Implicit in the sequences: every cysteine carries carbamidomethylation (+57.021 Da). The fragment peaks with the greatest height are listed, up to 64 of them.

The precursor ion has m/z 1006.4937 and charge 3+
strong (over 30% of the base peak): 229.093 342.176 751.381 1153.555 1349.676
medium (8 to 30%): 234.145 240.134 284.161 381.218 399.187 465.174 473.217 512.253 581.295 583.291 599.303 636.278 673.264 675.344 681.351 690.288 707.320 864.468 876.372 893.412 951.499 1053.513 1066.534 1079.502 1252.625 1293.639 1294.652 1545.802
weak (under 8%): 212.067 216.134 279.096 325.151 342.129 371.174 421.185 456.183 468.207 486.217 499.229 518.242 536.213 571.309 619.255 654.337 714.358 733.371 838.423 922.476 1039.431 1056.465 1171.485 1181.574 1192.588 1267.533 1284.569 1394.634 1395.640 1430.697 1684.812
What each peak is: 234.145 y2 +SK | 381.218 y3 +F | 512.253 y4 +M | 583.291 y5 +A | 654.337 y6 +A | 751.381 y7 +P | 864.468 y8 +L | 951.499 y9 +S | 1066.534 y10 +D | 1153.555 y11 +S | 1252.625 y12 +V | 1349.676 y13 +P | 675.344 y13 2+ | 1545.802 y15 +PV | 229.093 b2 +NN | 342.176 b3 +L | 473.217 b4 +M | 636.278 b5 +Y | 707.320 b6 +A | 1056.465 b8 +WY | 1171.485 b9 +D | 1284.569 b10 +L | 216.134 y2-H2O | 733.371 y7-H2O | 212.067 b2-NH3 | 325.151 b3-NH3 | 619.255 b5-NH3 | 690.288 b6-NH3 | 876.372 b7-NH3 | 1039.431 b8-NH3 | 1267.533 b10-NH3 | 240.134 int. PAA | 279.096 int. YD | 284.161 int. PVS | 371.174 int. PAAM | 399.187 int. PVSD | 421.185 int. YAW | 465.174 int. WYD | 486.217 int. PVSDS | 518.242 int. PAAMF | 536.213 int. AWYD | 599.303 int. PVSDSL
Leading candidate: NNLMYAWYDLSTPVPVSDSLPAAMFSK (prob. 0.90)
Matched intensity: 79% | Cleavages seen: 21 of 26 | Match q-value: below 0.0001 | Neutral mass: 3016.459 Da | Order not fixed by the main ion series: W7-Y8, S11-T12, P13-V14, S26-K27

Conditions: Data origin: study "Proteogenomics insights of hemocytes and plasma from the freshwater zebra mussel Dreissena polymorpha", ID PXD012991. The sample derives from Dreissena polymorpha. The digest was prepared with trypsin. MS/MS acquired on Q Exactive.